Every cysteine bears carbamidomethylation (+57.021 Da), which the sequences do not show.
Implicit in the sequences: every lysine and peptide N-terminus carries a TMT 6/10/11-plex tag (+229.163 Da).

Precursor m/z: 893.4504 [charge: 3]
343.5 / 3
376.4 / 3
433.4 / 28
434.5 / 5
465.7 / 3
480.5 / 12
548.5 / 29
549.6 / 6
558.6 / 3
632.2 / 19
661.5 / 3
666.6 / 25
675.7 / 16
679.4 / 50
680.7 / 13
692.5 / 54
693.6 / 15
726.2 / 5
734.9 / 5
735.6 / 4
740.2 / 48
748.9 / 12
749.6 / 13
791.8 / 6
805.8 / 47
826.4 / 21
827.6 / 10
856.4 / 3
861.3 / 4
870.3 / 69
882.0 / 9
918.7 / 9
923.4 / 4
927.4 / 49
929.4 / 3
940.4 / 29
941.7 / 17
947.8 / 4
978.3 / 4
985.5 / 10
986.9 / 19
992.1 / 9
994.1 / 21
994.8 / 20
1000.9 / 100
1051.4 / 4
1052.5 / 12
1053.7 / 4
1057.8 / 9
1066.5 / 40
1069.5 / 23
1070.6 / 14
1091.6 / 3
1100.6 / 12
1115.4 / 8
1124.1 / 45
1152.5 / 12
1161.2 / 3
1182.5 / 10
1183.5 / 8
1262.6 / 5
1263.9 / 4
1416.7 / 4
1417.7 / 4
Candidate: LHPDPGTWESFLENFMDGK, very high, 99%
PTMs: only the fixed ones
Formula: C117[13C]8H182N26[15N]2O35S
Monoisotopic mass: 2677.3252 Da
Cleavages seen: 14 of 18
Precursor neutral mass: 2677.329 Da
Marked peaks: 343.5 b1, 376.4 y1, 433.4 y2, 434.5 y2 isotope, 480.5 b2, 548.5 y3, 549.6 y3 isotope, 632.2 b9^2, 661.5 y4-H2O, 666.6 b10-H2O^2, 675.7 b10^2, 679.4 y4, 692.5 b4, 693.6 b4 isotope, 740.2 b11-H2O^2, 748.9 b11^2, 805.8 b12^2, 826.4 y5, 827.6 y5 isotope, 870.3 b13^2, 927.4 b14^2, 929.4 b7-H2O, 940.4 y6, 947.8 b7, 994.1 y15^2, 1000.9 b15^2, 1052.5 y7-NH3, 1069.5 y7, 1070.6 y7 isotope, 1152.5 b18^2, 1182.5 y8, 1183.5 y8 isotope, 1262.6 b9, 1416.7 y10, 1417.7 y10 isotope

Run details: Organism: Mus musculus. Proteins were digested with trypsin. Acquired on Orbitrap Fusion Lumos with CID. Fragment masses are of low resolution, good to about 0.5 m/z.